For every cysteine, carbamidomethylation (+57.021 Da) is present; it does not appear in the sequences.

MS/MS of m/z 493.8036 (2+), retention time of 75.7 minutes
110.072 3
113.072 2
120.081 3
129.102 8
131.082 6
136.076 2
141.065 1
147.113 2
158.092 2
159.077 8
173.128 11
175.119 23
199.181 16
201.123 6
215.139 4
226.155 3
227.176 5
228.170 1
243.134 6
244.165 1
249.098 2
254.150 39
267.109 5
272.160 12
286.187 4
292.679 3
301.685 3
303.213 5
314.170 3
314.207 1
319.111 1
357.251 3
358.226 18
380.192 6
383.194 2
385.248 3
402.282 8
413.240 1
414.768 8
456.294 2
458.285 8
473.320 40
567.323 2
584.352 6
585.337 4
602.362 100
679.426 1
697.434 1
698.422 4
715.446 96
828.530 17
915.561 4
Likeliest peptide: ASIIEAVKR [99%]
Mods: none
Theoretical neutral mass: 985.5920 Da
Share of listed intensity explained: 92%
Cleavages seen: 8 of 8
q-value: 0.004
Taxon: Helicobacter cinaedi
Neutral mass: 985.593 Da
Residues the ladder does not order: none
Ion assignments:
110.072 3 ?
113.072 2 ?
120.081 3 ?
129.102 8 ?
131.082 6 a2
136.076 2 ?
141.065 1 b2-H2O
147.113 2 ?
158.092 2 y1-NH3
159.077 8 b2
173.128 11 internal SI-CO
175.119 23 y1
199.181 16 internal II-CO
201.123 6 internal SI
215.139 4 internal IE-CO
226.155 3 ?
227.176 5 internal II
228.170 1 internal VK
243.134 6 internal IE
244.165 1 a3
249.098 2 ?
254.150 39 b3-H2O
267.109 5 ?
272.160 12 b3
286.187 4 y2-NH3
292.679 3 y5-H2O++
301.685 3 y5++
303.213 5 y2
314.170 3 internal IEA
314.207 1 internal SII
319.111 1 ?
357.251 3 a4
358.226 18 y6++
380.192 6 ?
383.194 2 ?
385.248 3 b4
402.282 8 y3
413.240 1 internal IEAV
414.768 8 y7++
456.294 2 y4-NH3
458.285 8 y8++
473.320 40 y4
567.323 2 ?
584.352 6 y5-H2O
585.337 4 y5-NH3
602.362 100 y5
679.426 1 ?
697.434 1 y6-H2O
698.422 4 y6-NH3
715.446 96 y6
828.530 17 y7
915.561 4 y8

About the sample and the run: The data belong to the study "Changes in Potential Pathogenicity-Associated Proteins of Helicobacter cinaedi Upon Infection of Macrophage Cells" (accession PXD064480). The analysed material came from Helicobacter cinaedi CCUG 18818 = ATCC BAA-847. The sample: strain: ATCC BAA-847. For digestion, trypsin was used. Spectra were acquired on Q Exactive HF.